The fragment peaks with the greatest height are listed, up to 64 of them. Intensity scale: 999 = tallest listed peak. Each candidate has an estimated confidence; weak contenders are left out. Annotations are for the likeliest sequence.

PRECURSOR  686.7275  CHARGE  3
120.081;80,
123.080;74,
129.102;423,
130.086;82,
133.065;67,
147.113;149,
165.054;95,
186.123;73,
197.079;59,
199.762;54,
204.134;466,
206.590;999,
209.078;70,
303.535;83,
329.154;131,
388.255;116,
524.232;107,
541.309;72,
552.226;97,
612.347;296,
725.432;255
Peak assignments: y1 +K = 147.113, y2 +G = 204.134, y4 +AL = 388.255, b3 +RGD = 329.154, b5 +LV = 541.309, b6 +A = 612.347, b7 +I = 725.432, y1-H2O = 129.102, y1-NH3 = 130.086, y2-H2O = 186.123
Possible peptides:
* RGDLVAIM(+15.99)TLKDELVALGK, probable, 90%
Mods: oxidation on M8
Formula: C90H160N24O28S
Calculated mass: 2057.1555 Da
Share of listed intensity explained: 54%
Cleavages seen: 7 of 18
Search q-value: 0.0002
Protein's organism: Pyrococcus furiosus
Observed mass: 2057.161 Da
Order taken from the database: R1-D3, L4-V5, M8-V15, A16-L17

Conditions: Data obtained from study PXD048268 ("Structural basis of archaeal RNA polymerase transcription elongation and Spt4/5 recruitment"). The origin of the sample is Pyrococcus furiosus. Experimental condition: strain: HisOnly; material: His-tag affinity eluate from cell lysate; genotype: plasmid expressing 6xHis-tag only; treatment: pulldown bait: His-tag only (control); time: 12 hours growth; medium: half-strength SME with yeast extract, peptone, pyruvate; setting: 95 °C, anaerobic. The protease used was trypsin. The experiment used Q Exactive HF as its mass spectrometer.